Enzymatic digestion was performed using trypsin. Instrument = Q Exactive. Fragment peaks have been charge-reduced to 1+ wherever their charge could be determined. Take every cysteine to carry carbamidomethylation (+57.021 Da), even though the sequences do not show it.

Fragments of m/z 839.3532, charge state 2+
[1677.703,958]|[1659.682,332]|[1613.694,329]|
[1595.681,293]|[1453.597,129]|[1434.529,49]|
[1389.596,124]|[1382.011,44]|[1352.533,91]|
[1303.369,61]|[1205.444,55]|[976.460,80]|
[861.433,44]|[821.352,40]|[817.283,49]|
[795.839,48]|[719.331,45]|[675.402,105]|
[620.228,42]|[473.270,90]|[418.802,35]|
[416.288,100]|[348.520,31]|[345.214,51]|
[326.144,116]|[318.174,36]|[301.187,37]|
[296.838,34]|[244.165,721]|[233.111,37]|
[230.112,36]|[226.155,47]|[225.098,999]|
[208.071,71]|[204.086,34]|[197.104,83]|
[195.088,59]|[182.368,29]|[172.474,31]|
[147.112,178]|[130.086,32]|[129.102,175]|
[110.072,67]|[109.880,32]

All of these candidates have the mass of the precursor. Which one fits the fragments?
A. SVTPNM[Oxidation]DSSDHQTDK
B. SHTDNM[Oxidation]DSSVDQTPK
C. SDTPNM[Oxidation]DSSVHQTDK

Candidate B. Matched b and y ions per candidate: 2 for A, 13 for B and 2 for C.

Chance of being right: 0.99
Fragment matches:
110.072 imm. H
129.102 y1-H2O
130.086 y1-NH3
147.112 y1
197.104 a2
225.098 b2
226.155 y2-H2O
230.112 internal-QT
244.165 y2
326.144 b3
345.214 y3
473.270 y4
795.839 y14²⁺
817.283 b7
861.433 y8
976.460 y9
1205.444 b11
1434.529 b13
1453.597 y13
1677.703 precursor